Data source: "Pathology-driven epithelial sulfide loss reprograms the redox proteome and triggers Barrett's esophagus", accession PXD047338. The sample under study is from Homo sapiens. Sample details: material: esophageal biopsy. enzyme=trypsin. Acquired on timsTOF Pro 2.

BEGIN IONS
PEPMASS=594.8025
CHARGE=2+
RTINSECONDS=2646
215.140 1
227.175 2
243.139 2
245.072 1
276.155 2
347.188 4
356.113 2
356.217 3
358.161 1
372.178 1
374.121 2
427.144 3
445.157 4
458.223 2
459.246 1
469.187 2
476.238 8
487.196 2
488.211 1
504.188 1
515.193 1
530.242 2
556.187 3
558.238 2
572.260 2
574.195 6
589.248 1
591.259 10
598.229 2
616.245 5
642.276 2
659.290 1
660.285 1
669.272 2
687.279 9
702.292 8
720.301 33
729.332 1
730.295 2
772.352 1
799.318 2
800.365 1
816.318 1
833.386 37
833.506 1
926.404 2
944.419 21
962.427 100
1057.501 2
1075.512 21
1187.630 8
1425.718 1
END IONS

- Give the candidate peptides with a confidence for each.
  IIEIEDEAEK (0.99)

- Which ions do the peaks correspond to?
  276.16 = y2; 347.19 = y3; 476.24 = y4; 591.26 = y5; 720.30 = y6; 833.39 = y7; 962.43 = y8; 1075.51 = y9; 227.18 = b2; 356.22 = b3; 458.22 = y4-H2O; 702.29 = y6-H2O; 944.42 = y8-H2O; 1057.50 = y9-H2O; 358.16 = internal IED; 372.18 = internal EIE; 374.12 = internal EDE; 445.16 = internal EDEA

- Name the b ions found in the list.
  b2 and b3.

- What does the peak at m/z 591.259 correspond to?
  The peak at m/z 591.259 comes from y5, that is, the last 5 residues (DEAEK), charge 1+.